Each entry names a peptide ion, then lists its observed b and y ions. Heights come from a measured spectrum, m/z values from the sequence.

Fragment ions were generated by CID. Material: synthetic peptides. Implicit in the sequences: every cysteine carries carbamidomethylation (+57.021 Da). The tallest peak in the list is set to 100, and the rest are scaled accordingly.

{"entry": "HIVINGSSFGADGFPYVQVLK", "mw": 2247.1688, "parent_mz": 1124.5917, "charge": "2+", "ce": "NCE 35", "mz": [1998.033, 1988.986, 1898.965, 1889.918, 1785.881, 1761.859, 1671.838, 1662.791, 1614.816, 1527.784, 1499.728, 1440.752, 1402.675, 1293.684, 1255.607, 1236.662, 1198.585, 1165.625, 1083.558, 1056.062, 1051.539, 1050.598, 1012.521, 994.997, 993.577, 955.500, 949.986, 945.463, 881.433, 846.508, 836.422, 831.899, 808.431, 749.456, 721.399, 634.367, 586.392, 577.346, 487.324, 463.303, 359.265, 350.219], "height": [41, 9, 20, 10, 32, 21, 34, 7, 13, 15, 4, 25, 97, 51, 8, 12, 90, 21, 20, 2, 34, 100, 13, 11, 10, 28, 4, 6, 2, 100, 2, 3, 19, 7, 6, 5, 9, 8, 7, 7, 2, 3], "ion": ["y19+", "b19+", "y18+", "b18+", "y17+", "b17+", "y16+", "b16+", "y15+", "y14+", "b15+", "y13+", "b14+", "y12+", "b13+", "y11+", "b12+", "y10+", "b11+", "y20++", "b20++", "y9+", "b10+", "b19++", "y8+", "b9+", "y18++", "b18++", "b17++", "y7+", "y16++", "b16++", "b8+", "y6+", "b7+", "b6+", "y5+", "b5+", "y4+", "b4+", "y3+", "b3+"]}

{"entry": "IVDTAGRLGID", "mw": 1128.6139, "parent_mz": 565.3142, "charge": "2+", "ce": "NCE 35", "mz": [1016.537, 996.584, 917.469, 883.500, 826.478, 802.442, 713.394, 701.394, 630.357, 573.336, 557.293, 508.772, 500.271, 498.795, 459.238, 442.253, 429.234, 417.234, 413.743, 401.725, 351.201, 328.187, 304.150, 287.171, 247.129, 213.160], "height": [3, 4, 100, 33, 17, 21, 23, 27, 74, 5, 32, 5, 37, 93, 3, 18, 11, 18, 1, 7, 2, 14, 6, 2, 6, 19], "ion": ["y10+", "b10+", "y9+", "b9+", "b8+", "y8+", "b7+", "y7+", "y6+", "y5+", "b6+", "y10++", "b5+", "b10++", "y9++", "b9++", "b4+", "y4+", "b8++", "y8++", "y7++", "b3+", "y3+", "y5++", "y2+", "b2+"]}

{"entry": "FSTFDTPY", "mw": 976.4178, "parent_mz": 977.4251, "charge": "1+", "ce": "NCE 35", "mz": [796.351, 743.325, 699.298, 642.277, 598.251, 495.209, 483.224, 380.182, 336.155, 279.134], "height": [10, 7, 100, 3, 8, 1, 4, 8, 2, 3], "ion": ["b7+", "y6+", "b6+", "y5+", "b5+", "y4+", "b4+", "y3+", "b3+", "y2+"]}

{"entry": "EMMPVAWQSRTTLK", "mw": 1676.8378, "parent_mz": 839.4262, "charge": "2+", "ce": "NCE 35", "mz": [1548.802, 1531.740, 1418.656, 1417.762, 1317.608, 1286.722, 1216.560, 1189.669, 1090.600, 1060.459, 1019.563, 973.427, 845.368, 833.484, 774.905, 766.373, 709.385, 705.425, 659.289, 643.864, 618.393, 608.784, 595.338, 588.252, 545.804, 510.285, 489.184, 462.292, 417.246, 392.131, 361.245, 261.090, 260.197], "height": [2, 16, 16, 3, 7, 47, 10, 9, 45, 2, 53, 12, 5, 14, 45, 19, 55, 41, 14, 100, 19, 3, 16, 7, 9, 5, 3, 5, 5, 5, 3, 5, 5], "ion": ["y13+", "b13+", "b12+", "y12+", "b11+", "y11+", "b10+", "y10+", "y9+", "b9+", "y8+", "b8+", "b7+", "y7+", "y13++", "b13++", "y12++", "y6+", "b6+", "y11++", "y5+", "b10++", "y10++", "b5+", "y9++", "y8++", "b4+", "y4+", "y7++", "b3+", "y3+", "b2+", "y2+"]}

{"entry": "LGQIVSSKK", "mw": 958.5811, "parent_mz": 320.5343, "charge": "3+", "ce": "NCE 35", "mz": [548.340, 511.324, 449.272, 423.756, 412.255, 407.245, 395.245, 362.240, 331.216, 299.171, 275.208, 225.140, 171.113], "height": [3, 1, 43, 100, 24, 8, 20, 4, 5, 17, 4, 7, 7], "ion": ["y5+", "b5+", "y4+", "y8++", "b4+", "b8++", "y7++", "y3+", "y6++", "b3+", "y2+", "y4++", "b2+"]}

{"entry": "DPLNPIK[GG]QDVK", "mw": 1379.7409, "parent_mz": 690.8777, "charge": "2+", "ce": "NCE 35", "mz": [1234.643, 1168.668, 1135.574, 1055.584, 1020.547, 941.541, 892.489, 844.489, 731.405, 650.351, 633.364, 617.825, 584.838, 568.291, 537.267, 528.296, 489.267, 471.274, 440.214, 422.748, 361.208, 326.171, 246.181, 213.087], "height": [7, 1, 8, 29, 4, 83, 7, 3, 7, 4, 100, 2, 11, 3, 2, 11, 10, 8, 28, 12, 3, 13, 9, 2], "ion": ["b10+", "y9+", "b9+", "y8+", "b8+", "y7+", "b7+", "y6+", "y5+", "b6+", "y10++", "b10++", "y9++", "b9++", "b5+", "y8++", "y4+", "y7++", "b4+", "y6++", "y3+", "b3+", "y2+", "b2+"]}

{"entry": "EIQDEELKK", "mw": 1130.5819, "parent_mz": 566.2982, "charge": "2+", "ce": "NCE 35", "mz": [889.463, 761.404, 646.377, 517.334, 501.777, 445.235, 388.292], "height": [83, 83, 100, 33, 67, 50, 33], "ion": ["y7+", "y6+", "y5+", "y4+", "y8++", "y7++", "y3+"]}

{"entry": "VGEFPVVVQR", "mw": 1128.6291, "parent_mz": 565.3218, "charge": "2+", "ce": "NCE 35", "mz": [1030.568, 973.547, 955.525, 844.504, 827.466, 728.398, 697.436, 629.329, 600.383, 530.261, 515.788, 501.314, 487.277, 433.208, 422.756, 402.246, 349.221, 303.178, 286.140, 175.119, 157.097], "height": [64, 21, 6, 65, 6, 8, 100, 23, 43, 24, 50, 12, 5, 40, 12, 16, 8, 13, 15, 4, 17], "ion": ["y9+", "y8+", "b9+", "y7+", "b8+", "b7+", "y6+", "b6+", "y5+", "b5+", "y9++", "y4+", "y8++", "b4+", "y7++", "y3+", "y6++", "y2+", "b3+", "y1+", "b2+"]}

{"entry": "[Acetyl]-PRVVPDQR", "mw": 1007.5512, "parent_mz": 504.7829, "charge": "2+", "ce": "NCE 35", "mz": [834.447, 713.394, 706.388, 614.326, 515.257, 494.309, 303.178, 175.119], "height": [1, 1, 100, 1, 2, 3, 80, 1], "ion": ["b7+", "y6+", "b6+", "y5+", "y4+", "b4+", "y2+", "y1+"]}